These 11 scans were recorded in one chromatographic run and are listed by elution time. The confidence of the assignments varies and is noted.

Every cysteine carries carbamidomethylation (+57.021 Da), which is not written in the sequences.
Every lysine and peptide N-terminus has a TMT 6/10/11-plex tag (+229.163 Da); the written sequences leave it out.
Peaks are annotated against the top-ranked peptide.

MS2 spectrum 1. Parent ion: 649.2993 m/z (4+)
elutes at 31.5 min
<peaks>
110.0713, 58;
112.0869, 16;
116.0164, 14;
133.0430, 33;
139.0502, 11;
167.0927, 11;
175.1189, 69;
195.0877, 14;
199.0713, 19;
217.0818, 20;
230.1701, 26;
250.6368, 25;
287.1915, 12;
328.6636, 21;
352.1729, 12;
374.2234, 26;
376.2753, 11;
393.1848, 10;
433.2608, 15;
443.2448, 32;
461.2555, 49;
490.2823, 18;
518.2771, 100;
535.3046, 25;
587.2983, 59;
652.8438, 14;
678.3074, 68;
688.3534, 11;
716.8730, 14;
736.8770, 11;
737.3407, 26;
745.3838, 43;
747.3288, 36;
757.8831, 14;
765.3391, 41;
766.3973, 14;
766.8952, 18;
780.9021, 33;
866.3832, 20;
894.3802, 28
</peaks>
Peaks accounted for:
ion	m/z
y1 +R	175.1189
b1 +G	287.1915
b2 +S	374.2234
b3 +S	461.2555
b4 +G	518.2771
b5 +C	678.3074
b6 +S	765.3391
b7 +E	894.3802
y15-H3PO4 2+	766.3973
b3-H2O	443.2448
b6-H2O	747.3288
a3	433.2608
a4	490.2823
a6	737.3407
a7	866.3832
internal GH-CO	167.0927
internal GH	195.0877
internal SE-H2O	199.0713
internal SE	217.0818
Imm-H	110.0713
Imm-R-NH3	112.0869
Imm-C(cam)	133.0430
whole tag	230.1701
y15-H3PO4 2+ M+1	766.8952
Shortlist:
1. GSSGCSEAGGAGHEEGRAS[Phospho]PLRR (very likely, 90%)

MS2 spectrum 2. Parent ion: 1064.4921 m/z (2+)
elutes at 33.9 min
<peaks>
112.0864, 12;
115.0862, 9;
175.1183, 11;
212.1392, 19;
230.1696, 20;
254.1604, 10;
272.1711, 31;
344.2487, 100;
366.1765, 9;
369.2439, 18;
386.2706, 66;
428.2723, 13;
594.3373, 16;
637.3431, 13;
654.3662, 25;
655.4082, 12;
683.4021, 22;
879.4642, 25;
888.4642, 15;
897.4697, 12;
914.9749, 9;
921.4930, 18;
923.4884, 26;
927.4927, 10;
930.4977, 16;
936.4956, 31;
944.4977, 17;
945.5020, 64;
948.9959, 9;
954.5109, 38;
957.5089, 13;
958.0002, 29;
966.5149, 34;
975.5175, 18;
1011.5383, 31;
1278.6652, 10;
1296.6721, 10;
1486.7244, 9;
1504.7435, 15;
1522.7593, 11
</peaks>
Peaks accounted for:
ion	m/z
y1 +R	175.1183
y2 +P	272.1711
y3 +R	428.2723
y5 +PE	654.3662
b1 +R	386.2706
b4 +PAE	683.4021
y2-H2O	254.1604
y5-NH3	637.3431
y8-H3PO4	921.4930
b8-H3PO4	1011.5383
a4	655.4082
Imm-R-NH3	112.0864
whole tag	230.1696
Shortlist:
1. RPAEATSS[Phospho]PTS[Phospho]PERPR (toss-up, 60%)
2. RPAEAT[Phospho]SSPTS[Phospho]PERPR (long shot, 10%)
3. RPAEATS[Phospho]SPTS[Phospho]PERPR (long shot, 5%)
4. RPAEATSS[Phospho]PT[Phospho]SPERPR (long shot, 5%)

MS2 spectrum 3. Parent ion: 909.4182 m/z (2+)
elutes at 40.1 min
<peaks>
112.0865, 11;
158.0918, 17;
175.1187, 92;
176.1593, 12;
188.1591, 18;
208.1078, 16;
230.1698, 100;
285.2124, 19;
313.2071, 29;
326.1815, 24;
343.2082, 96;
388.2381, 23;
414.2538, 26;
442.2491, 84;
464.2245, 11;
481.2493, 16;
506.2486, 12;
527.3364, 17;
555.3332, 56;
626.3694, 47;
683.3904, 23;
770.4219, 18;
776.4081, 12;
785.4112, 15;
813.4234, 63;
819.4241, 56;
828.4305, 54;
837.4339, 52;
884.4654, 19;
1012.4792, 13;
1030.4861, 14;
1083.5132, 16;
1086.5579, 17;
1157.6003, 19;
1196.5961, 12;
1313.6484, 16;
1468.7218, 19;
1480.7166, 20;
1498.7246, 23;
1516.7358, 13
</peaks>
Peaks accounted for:
ion	m/z
y1 +R	175.1187
y3 +PA	343.2082
b2 +M[Oxidation]E	506.2486
y1-NH3	158.0918
y3-NH3	326.1815
y11-H3PO4	1030.4861
b2-CH4SO	442.2491
b3-CH4SO	555.3332
b4-CH4SO	626.3694
b5-CH4SO	683.3904
b6-CH4SO	770.4219
b7-CH4SO	884.4654
b9-CH4SO	1086.5579
b10-CH4SO	1157.6003
Imm-R-NH3	112.0865
whole tag	230.1698
Shortlist:
1. M[Oxidation]ELAGSNTTASS[Phospho]PAR (toss-up, 55%)
2. M[Oxidation]ELAGS[Phospho]NTTASSPAR (long shot, 10%)
3. M[Oxidation]ELAGSNT[Phospho]TASSPAR (long shot, 5%)
4. M[Oxidation]ELAGSNTT[Phospho]ASSPAR (long shot, 5%)

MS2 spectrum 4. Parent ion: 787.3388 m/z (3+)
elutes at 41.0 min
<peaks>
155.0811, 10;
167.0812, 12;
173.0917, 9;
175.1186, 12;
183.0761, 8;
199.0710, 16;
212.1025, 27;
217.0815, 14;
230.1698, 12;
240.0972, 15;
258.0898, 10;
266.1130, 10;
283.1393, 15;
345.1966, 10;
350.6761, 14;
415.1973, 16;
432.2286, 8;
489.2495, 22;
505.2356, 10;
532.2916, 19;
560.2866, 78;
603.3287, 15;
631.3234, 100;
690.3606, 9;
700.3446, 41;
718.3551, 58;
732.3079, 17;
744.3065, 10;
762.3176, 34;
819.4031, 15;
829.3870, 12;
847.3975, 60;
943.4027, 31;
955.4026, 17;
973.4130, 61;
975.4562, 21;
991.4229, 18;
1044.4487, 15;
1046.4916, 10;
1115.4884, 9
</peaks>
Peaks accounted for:
ion	m/z
y1 +R	175.1186
b1 +D	345.1966
b2 +S	432.2286
b3 +G	489.2495
b4 +A	560.2866
b5 +A	631.3234
b6 +S	718.3551
b7 +E	847.3975
b8 +Q	975.4562
b9 +A	1046.4916
y5-H3PO4	505.2356
y7-H3PO4	762.3176
y9-H3PO4	973.4130
y10-H3PO4	1044.4487
y11-H3PO4	1115.4884
b6-H2O	700.3446
b7-H2O	829.3870
a4	532.2916
a5	603.3287
a6	690.3606
a7	819.4031
internal AT-H2O	155.0811
internal AT	173.0917
internal SE-H2O	199.0710
internal PN	212.1025
internal SE	217.0815
internal PC	258.0898
internal APN	283.1393
whole tag	230.1698
Shortlist:
1. DSGAASEQATAAPNPCSS[Phospho]SSR (long shot, 25%)
2. DSGAASEQATAAPNPCS[Phospho]SSSR (long shot, 25%)
3. DSGAASEQATAAPNPCSSSS[Phospho]R (long shot, 25%)
4. DSGAASEQATAAPNPCSSS[Phospho]SR (long shot, 25%)

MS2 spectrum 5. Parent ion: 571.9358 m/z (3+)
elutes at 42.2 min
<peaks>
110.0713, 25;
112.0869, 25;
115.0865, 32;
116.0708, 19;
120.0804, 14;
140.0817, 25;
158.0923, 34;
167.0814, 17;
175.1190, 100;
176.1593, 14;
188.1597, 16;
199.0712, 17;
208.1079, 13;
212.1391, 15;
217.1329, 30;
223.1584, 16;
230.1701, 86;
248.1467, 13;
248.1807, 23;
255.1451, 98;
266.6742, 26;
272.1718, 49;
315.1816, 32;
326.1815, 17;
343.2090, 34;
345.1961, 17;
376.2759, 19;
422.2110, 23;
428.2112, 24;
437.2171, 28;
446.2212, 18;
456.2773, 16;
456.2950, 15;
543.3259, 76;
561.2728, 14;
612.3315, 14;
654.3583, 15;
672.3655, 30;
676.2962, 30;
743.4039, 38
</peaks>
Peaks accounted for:
ion	m/z
y1 +R	175.1190
y2 +P	272.1718
y3 +A	343.2090
y4 +L	456.2950
y5 +S	543.3259
y6 +E	672.3655
y7 +A	743.4039
y1-NH3	158.0923
y2-NH3	255.1451
y3-NH3	326.1815
y6-H2O	654.3583
b2-NH3	456.2773
b4-H3PO4 2+	315.1816
b6-H3PO4 2+	437.2171
Imm-R-NH3	112.0869
whole tag	230.1701
Shortlist:
1. RSSS[Phospho]EDAESLAPR (likely, 65%)
2. RSS[Phospho]SEDAESLAPR (long shot, 20%)
3. RS[Phospho]SSEDAESLAPR (long shot, 10%)

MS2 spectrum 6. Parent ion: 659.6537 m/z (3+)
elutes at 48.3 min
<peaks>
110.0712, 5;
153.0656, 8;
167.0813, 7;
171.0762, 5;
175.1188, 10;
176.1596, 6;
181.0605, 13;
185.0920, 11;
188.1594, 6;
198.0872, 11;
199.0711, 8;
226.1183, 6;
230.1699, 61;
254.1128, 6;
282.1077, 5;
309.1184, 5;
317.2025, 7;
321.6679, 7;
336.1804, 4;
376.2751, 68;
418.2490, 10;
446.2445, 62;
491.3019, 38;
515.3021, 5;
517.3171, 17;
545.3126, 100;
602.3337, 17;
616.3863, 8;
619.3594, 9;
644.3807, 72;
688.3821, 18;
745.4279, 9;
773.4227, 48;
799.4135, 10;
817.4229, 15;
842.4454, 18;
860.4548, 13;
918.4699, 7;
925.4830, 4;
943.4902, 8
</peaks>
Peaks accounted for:
ion	m/z
y1 +K	376.2751
y2 +D	491.3019
y3 +Q	619.3594
b1 +S	317.2025
b2 +E	446.2445
b3 +V	545.3126
b4 +V	644.3807
b5 +E	773.4227
b6 +S	860.4548
y3-NH3	602.3337
y4-H3PO4	688.3821
y5-H3PO4	817.4229
y6-H3PO4	918.4699
b6-H2O	842.4454
b7-H2O	943.4902
a2	418.2490
a3	517.3171
a4	616.3863
a5	745.4279
whole tag	230.1699
Shortlist:
1. SEVVESTTES[Phospho]QDK (very likely, 95%)

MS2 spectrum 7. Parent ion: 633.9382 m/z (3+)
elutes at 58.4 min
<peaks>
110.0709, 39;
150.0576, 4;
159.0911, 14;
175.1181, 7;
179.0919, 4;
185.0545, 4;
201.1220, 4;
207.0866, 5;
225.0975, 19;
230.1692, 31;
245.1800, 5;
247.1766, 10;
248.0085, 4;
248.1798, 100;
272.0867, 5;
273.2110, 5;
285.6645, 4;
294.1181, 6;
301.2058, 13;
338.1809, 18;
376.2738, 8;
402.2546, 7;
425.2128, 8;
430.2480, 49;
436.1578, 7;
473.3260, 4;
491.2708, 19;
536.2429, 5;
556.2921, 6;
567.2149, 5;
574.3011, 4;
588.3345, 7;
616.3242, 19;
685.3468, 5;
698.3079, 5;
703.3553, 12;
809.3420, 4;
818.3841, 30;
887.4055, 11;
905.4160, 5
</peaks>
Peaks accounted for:
ion	m/z
y3 +HS[Phospho]L	436.1578
b1 +A	301.2058
b2 +E	430.2480
b3 +W	616.3242
b4 +S	703.3553
b5 +D	818.3841
b6 +S	905.4160
y2-H3PO4	201.1220
y3-H3PO4	338.1809
y4-H3PO4	425.2128
y7-H3PO4	698.3079
b4-H2O	685.3468
b6-H2O	887.4055
a1	273.2110
a2	402.2546
a3	588.3345
internal SH-H2O	207.0866
internal SH	225.0975
Imm-H	110.0709
Imm-W	159.0911
whole tag	230.1692
Shortlist:
1. AEWSDSAQGSESHS[Phospho]L (very likely, 85%)
2. AEWSDSAQGSES[Phospho]HSL (long shot, 10%)

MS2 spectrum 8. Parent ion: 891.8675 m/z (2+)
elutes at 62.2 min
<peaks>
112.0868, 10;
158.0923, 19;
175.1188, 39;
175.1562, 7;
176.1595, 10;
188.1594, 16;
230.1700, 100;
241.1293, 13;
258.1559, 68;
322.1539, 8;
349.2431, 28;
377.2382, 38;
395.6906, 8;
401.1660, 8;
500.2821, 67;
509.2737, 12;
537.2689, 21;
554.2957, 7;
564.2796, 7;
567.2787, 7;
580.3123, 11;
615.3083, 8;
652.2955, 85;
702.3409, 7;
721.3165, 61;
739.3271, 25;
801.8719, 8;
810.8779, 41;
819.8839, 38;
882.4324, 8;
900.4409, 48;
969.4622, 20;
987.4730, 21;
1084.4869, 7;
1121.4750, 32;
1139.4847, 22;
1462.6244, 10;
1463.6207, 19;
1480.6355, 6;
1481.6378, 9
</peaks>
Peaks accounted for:
ion	m/z
y1 +R	175.1188
y2 +M[Oxidation]	322.1539
y4 +LE	564.2796
b1 +F	377.2382
b2 +C	537.2689
b3 +D	652.2955
b4 +S	739.3271
y1-NH3	158.0923
y2-CH4SO	258.1559
y4-CH4SO	500.2821
y5-CH4SO	615.3083
b4-H2O	721.3165
b8-H3PO4	1121.4750
a1	349.2431
a2	509.2737
internal DSPT	401.1660
Imm-R-NH3	112.0868
whole tag	230.1700
Shortlist:
1. FCDSPTS[Phospho]DLEM[Oxidation]R (toss-up, 55%)
2. FCDSPT[Phospho]SDLEM[Oxidation]R (long shot, 35%)
3. FCDS[Phospho]PTSDLEM[Oxidation]R (long shot, 5%)

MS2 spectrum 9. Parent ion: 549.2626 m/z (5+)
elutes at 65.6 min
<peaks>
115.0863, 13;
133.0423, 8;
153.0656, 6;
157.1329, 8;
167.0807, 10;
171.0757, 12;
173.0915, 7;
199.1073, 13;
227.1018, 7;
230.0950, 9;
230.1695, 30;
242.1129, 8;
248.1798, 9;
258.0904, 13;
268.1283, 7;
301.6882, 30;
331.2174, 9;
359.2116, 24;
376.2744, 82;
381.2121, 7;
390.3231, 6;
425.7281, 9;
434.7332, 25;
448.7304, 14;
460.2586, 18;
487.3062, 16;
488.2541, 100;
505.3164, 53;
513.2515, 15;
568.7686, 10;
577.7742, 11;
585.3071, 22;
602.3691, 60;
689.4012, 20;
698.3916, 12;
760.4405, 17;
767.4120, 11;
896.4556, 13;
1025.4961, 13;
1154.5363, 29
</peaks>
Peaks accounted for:
ion	m/z
y1 +K	376.2744
y2 +E	505.3164
y3 +P	602.3691
y3 2+	301.6882
y4 +S	689.4012
y5 +A	760.4405
b1 +E	359.2116
b2 +E	488.2541
b3 +P	585.3071
b4 +L	698.3916
y2-H2O	487.3062
b5-H3PO4	767.4120
b6-H3PO4	896.4556
b7-H3PO4	1025.4961
b8-H3PO4	1154.5363
a1	331.2174
a2	460.2586
internal TA	173.0915
internal EP-CO	199.1073
internal EP	227.1018
internal PC-CO	230.0950
internal PC	258.0904
Imm-C(cam)	133.0423
whole tag	230.1695
Shortlist:
1. EEPLS[Phospho]EEEPCTSTAIASPEK (near certain, 99%)

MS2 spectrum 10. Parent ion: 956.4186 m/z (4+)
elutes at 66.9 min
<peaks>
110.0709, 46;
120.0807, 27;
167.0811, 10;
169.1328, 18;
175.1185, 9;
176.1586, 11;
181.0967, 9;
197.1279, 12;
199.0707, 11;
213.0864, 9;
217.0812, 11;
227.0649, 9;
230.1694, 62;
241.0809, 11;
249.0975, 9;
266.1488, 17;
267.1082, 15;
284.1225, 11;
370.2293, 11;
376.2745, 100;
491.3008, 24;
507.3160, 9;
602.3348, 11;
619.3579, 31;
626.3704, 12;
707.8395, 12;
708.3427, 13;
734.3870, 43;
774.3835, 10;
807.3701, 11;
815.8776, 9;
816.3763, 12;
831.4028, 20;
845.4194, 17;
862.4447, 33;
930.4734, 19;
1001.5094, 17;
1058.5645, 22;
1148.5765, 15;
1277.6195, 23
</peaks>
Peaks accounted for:
ion	m/z
y1 +K	376.2745
y2 +D	491.3008
y3 +Q	619.3579
y4 +D	734.3870
y5 +Q	862.4447
y7 +PV	1058.5645
b5	774.3835
b6 +G	831.4028
b7 +V	930.4734
b8 +A	1001.5094
b9 +F	1148.5765
b10 +E	1277.6195
b11 2+ +H	707.8395
b13 2+ +ES	815.8776
y3-NH3	602.3348
y5-NH3	845.4194
b13-NH3 2+	807.3701
internal PV-CO	169.1328
internal PV	197.1279
internal ES-H2O	199.0707
internal ES	217.0812
internal EH-H2O	249.0975
internal EH	267.1082
internal PAD	284.1225
Imm-H	110.0709
Imm-F	120.0807
whole tag	230.1694
b11 2+ M+1	708.3427
b13 2+ M+1	816.3763
Shortlist:
1. EGETQGVAFEHESPADFQNS[Phospho]QS[Phospho]PVQDQDK (toss-up, 55%)
2. EGETQGVAFEHES[Phospho]PADFQNSQS[Phospho]PVQDQDK (long shot, 35%)
3. EGETQGVAFEHES[Phospho]PADFQNS[Phospho]QSPVQDQDK (long shot, 5%)

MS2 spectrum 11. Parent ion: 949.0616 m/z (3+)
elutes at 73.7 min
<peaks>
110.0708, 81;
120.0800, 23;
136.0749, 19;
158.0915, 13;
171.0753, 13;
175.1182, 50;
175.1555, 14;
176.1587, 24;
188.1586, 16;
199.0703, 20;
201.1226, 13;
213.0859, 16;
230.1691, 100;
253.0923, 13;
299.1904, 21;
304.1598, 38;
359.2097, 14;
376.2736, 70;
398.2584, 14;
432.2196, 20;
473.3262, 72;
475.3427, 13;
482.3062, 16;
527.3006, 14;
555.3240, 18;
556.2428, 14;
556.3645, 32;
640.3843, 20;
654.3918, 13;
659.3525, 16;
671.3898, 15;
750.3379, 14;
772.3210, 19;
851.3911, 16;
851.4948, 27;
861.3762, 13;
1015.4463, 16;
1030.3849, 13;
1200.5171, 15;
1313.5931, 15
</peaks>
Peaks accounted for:
ion	m/z
y1 +R	175.1182
y2 +E	304.1598
y4 +HD	556.2428
y6 +SE	772.3210
y10	1200.5171
y11 +L	1313.5931
b6	1030.3849
y1-NH3	158.0915
b5-H3PO4	861.3762
Imm-H	110.0708
whole tag	230.1691
Shortlist:
1. S[Phospho]WCSEATSGQELADLESEHDER (likely, 75%)
2. SWCS[Phospho]EATSGQELADLESEHDER (long shot, 10%)

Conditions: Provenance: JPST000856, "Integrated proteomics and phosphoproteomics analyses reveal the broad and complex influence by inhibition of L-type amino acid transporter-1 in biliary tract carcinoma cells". Taxon: Homo sapiens. Recorded for this sample: strain: KKU-100; material: biliary tract cancer cells; extract: IMAC phosphopeptide enrichment. The digest was prepared with trypsin. The experiment used Q Exactive as its mass spectrometer.